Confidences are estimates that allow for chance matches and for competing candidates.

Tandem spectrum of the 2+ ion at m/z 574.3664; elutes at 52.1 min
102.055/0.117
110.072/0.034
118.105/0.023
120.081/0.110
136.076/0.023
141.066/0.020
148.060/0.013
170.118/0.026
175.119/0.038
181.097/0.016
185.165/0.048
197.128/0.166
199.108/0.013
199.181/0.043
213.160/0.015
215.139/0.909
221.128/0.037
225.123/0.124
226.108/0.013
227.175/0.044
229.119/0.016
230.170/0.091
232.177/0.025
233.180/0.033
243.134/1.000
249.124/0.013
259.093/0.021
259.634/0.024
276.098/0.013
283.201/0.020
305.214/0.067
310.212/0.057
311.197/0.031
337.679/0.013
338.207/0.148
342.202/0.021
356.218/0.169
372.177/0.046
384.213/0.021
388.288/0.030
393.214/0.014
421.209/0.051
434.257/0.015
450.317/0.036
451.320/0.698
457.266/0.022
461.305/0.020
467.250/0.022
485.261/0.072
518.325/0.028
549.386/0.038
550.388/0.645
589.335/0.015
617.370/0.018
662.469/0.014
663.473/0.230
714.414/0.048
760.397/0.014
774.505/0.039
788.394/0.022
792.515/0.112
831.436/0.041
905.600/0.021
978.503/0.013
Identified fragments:
mz,ion
451.320,y(1) +K(tmtpro)
550.388,y(2) +V
663.473,y(3) +I
792.515,y(4) +E
905.600,y(5) +L
243.134,b(2) +EL
356.218,b(3) +L
485.261,b(4) +E
774.505,y(4)-H2O
225.123,b(2)-H2O
338.207,b(3)-H2O
467.250,b(4)-H2O
102.055,a(1)
215.139,a(2)
457.266,a(4)
185.165,IV-CO internal
199.181,LL-CO internal
213.160,IV internal
227.175,LL internal
342.202,EIV internal
305.214,tag ion
Best hit: ELLEIVK(tmtpro)
Posterior probability: 0.98
Mods: a TMTpro tag on K7
Monoisotopic mass: 1146.7185 Da
Precursor mass error: -0.2 ppm
Backbone bonds with an ion: 5 of 6
Protein match: S-adenosylmethionine synthase isoform type-2 (MAT2A, P31153)
Residues: 344-350
Observed mass: 1146.718 Da
Order not shown by the fragments: E1-L2

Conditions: Species sampled: Homo sapiens. Experimental condition: strain: PC3; fraction: 5. Digestion protease: trypsin. MS instrument: Q Exactive | fragmentation: HCD.